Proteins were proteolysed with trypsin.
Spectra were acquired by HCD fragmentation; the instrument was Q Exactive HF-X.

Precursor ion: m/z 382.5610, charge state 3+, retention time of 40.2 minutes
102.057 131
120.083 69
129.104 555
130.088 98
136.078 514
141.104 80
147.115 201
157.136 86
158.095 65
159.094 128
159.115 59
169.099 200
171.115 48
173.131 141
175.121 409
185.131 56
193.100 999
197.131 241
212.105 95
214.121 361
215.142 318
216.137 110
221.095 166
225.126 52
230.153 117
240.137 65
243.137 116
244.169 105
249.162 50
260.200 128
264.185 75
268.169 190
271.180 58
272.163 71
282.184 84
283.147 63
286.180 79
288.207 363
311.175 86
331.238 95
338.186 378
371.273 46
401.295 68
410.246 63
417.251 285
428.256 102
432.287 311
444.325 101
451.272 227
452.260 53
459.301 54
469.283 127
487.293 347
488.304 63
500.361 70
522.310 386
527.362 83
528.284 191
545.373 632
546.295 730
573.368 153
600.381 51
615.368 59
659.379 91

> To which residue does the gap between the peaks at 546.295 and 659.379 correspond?
Between the peaks lies a gap of 113.084, matching leucine or isoleucine (L/I), for which the residue mass is 113.084.

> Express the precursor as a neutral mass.
Multiplying (m/z − 1.00728) by 3 gives a neutral mass of 1144.661 Da.

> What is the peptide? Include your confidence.
1) SKTGLIEELR [98%]

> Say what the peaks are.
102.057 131 Imm-E
120.083 69 n/a
129.104 555 n/a
130.088 98 n/a
136.078 514 n/a
141.104 80 n/a
147.115 201 n/a
157.136 86 n/a
158.095 65 y1-NH3
159.094 128 n/a
159.115 59 n/a
169.099 200 n/a
171.115 48 n/a
173.131 141 n/a
175.121 409 y1
185.131 56 n/a
193.100 999 n/a
197.131 241 n/a
212.105 95 n/a
214.121 361 n/a
215.142 318 n/a
216.137 110 b2
221.095 166 n/a
225.126 52 n/a
230.153 117 n/a
240.137 65 n/a
243.137 116 n/a
244.169 105 n/a
249.162 50 n/a
260.200 128 n/a
264.185 75 n/a
268.169 190 n/a
271.180 58 y2-NH3
272.163 71 internal-TGL
282.184 84 n/a
283.147 63 n/a
286.180 79 n/a
288.207 363 y2
311.175 86 n/a
331.238 95 n/a
338.186 378 n/a
371.273 46 n/a
401.295 68 n/a
410.246 63 n/a
417.251 285 y3
428.256 102 n/a
432.287 311 n/a
444.325 101 n/a
451.272 227 n/a
452.260 53 n/a
459.301 54 a5
469.283 127 b5-H2O
487.293 347 b5
488.304 63 n/a
500.361 70 n/a
522.310 386 n/a
527.362 83 n/a
528.284 191 y4-H2O
545.373 632 n/a
546.295 730 y4
573.368 153 n/a
600.381 51 b6
615.368 59 n/a
659.379 91 y5

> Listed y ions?
y1, y2, y3, y4 and y5.

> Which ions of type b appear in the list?
b2, b5 and b6.

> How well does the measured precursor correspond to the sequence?
By calculation the m/z is 382.5557, which means an error of +13.9 ppm.

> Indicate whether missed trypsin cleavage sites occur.
1 missed: after K2.